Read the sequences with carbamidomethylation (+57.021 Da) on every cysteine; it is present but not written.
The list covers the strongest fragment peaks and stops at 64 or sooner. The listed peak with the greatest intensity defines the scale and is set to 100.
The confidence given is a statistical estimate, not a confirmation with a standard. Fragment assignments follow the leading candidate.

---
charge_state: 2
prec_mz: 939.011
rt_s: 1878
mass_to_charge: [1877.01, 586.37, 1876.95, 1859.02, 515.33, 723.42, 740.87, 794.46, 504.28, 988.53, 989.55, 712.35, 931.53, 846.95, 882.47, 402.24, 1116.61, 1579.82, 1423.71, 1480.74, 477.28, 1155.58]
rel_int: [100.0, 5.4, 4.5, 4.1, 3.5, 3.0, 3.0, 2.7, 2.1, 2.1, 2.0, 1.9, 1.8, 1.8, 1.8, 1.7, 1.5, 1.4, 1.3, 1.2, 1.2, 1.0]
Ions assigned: 402.24: y3 +NLR; 515.33: y4 +L; 586.37: y5 +A; 723.42: y6 +H; 794.46: y7 +A; 931.53: y8 +H; 988.53: y9 +G; 1116.61: y10 +Q; 1423.71: y13 +YGS; 712.35: y13^2; 1480.74: y14 +G; 740.87: y14^2; 1579.82: y15 +V; 846.95: y16^2 +I; 882.47: y17^2 +A; 1877.01: parent
Plausible peptides:
1) IAIVGYGSQGHAHALNLR (prob. 99%)
Modifications: none
Chemical formula: C83H133N27O23
Calculated mass: 1876.0068 Da
Matched intensity: 90%
Cleavages seen: 13 of 17
Source protein: Ketol-acid reductoisomerase (NADP(+)) (ilvC, B8GXW2)

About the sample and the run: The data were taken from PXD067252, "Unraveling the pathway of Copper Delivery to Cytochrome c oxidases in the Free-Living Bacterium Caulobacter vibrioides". The sample comes from Caulobacter vibrioides NA1000. Sample details: strain: NA1000; material: whole cells. The digesting enzyme was trypsin. MS/MS acquired on timsTOF Pro.